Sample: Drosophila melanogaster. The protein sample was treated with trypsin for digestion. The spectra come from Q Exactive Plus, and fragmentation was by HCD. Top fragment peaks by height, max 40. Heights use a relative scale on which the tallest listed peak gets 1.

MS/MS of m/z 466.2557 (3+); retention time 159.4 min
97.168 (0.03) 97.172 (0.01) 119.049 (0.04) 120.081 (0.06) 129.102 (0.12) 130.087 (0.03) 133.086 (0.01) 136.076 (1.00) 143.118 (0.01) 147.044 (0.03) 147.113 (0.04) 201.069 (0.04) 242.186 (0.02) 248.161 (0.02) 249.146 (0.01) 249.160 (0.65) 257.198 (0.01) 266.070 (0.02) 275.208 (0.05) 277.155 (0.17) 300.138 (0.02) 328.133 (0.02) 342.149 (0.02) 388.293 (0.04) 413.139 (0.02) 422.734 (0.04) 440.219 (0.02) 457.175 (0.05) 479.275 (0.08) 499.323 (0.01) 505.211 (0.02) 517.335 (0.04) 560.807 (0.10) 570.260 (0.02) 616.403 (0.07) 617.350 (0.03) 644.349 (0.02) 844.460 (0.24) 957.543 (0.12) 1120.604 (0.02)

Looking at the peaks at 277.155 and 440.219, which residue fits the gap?
The gap equals 163.064 and corresponds to tyrosine (Y), which has a residue mass of 163.063.

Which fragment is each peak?
ion	m/z
imm(Y)	136.076
a2+	249.160
y6+	844.460
b2+	277.155
y7+	957.543
y1-H2O+	129.102
y8++	560.807
y7++	479.275
y5+	616.403
int C(nem)VE	457.175
y2+	275.208
y4+	517.335
y3+	388.293
y6++	422.734
y1+	147.113
y1-NH3+	130.087
y9++	617.350
int LC(nem)VE	570.260
int C(nem)V-CO	300.138
b3+	440.219
int YLC(nem)	505.211
y8+	1120.604
int LK	242.186
int LC(nem)	342.149
int C(nem)V	328.133
y2-H2O+	257.198
y4-H2O+	499.323

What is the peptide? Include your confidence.
YLYLC(nem)VELKK
How sure: 99%
Other contenders: none